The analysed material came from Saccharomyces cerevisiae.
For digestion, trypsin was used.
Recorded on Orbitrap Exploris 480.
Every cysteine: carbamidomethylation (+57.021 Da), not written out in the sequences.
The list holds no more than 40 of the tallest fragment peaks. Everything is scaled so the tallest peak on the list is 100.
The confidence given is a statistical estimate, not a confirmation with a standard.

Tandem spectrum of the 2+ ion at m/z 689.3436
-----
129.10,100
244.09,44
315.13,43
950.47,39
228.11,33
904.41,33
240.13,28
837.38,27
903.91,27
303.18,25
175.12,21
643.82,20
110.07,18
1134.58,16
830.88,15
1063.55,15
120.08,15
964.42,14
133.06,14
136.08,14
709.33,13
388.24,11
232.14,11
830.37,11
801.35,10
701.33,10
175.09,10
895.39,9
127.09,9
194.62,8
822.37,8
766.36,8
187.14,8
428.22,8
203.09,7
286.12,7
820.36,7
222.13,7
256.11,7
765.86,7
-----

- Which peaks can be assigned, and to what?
  175.12 [y1+], 303.18 [y2+], 709.33 [y5+], 837.38 [y6+], 950.47 [y7+], 1063.55 [y8+], 1134.58 [y9+], 244.09 [b2+], 315.13 [b3+], 428.22 [b4+], 820.36 [y6-NH3+], 136.08 [imm Y]

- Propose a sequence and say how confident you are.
  DQALLQQYDQR, probability 0.99

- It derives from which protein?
  Protein SLA2 (SLA2, P33338), residues 428 to 438.

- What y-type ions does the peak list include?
  y1, y2, y5, y6, y7, y8 and y9.